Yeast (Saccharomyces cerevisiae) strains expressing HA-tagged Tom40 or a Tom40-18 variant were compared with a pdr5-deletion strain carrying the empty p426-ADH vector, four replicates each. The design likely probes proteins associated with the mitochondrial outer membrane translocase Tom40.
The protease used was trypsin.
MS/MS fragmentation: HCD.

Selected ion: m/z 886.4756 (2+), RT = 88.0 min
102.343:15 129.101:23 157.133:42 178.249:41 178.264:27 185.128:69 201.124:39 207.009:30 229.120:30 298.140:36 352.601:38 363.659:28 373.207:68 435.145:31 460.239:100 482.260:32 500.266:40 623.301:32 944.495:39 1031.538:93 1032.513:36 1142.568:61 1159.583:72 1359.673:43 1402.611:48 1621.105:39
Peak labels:
373.207: y3 +PEK
460.239: y4 +S
944.495: y9
1031.538: y10 +S
1159.583: y11 +Q
185.128: b2 +AL
500.266: b5 +LDS
129.101: y1-H2O
1142.568: y11-NH3
482.260: b5-H2O
157.133: a2
201.124: int. SI
Assignment: ALLDSIQSGVQTVSPEK - 0.90
Calculated mass: 1770.9363 Da
Precursor error: +0.2 ppm
Cleavages seen: 7 of 16
Precursor neutral mass: 1770.937 Da
Stretches of unproven order: A1-L2, L3-S5, G9-V13, P15-K17